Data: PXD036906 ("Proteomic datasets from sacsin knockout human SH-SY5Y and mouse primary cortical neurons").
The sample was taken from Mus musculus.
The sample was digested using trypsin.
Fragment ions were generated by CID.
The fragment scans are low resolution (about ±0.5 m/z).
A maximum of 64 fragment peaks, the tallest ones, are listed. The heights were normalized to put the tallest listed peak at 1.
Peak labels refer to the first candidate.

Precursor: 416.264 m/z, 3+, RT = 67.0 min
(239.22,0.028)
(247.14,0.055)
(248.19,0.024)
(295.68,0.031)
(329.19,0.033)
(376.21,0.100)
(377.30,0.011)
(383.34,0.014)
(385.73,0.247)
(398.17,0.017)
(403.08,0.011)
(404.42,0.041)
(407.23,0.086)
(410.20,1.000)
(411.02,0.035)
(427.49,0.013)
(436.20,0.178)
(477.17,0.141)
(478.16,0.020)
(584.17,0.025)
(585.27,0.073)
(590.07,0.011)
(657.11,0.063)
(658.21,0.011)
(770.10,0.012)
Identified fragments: y2++ = 239.22 | y3++ = 295.68 | b4++ = 329.19 | y1 = 376.21 | y1 isotope = 377.30 | b5++ = 385.73 | parent-H2O+++ = 410.20 | b6++ = 436.20 | y2 = 477.17 | y2 isotope = 478.16 | b4 = 657.11 | b4 isotope = 658.21
Sequences that fit:
#1 [TMT6plex]-GLEQLTK[TMT6plex], probability 0.90
Molecular formula: C50[13C]8H101N11[15N]2O16
Share of listed intensity explained: 82%
Cleavages seen: 3 of 6
Observed mass: 1245.770 Da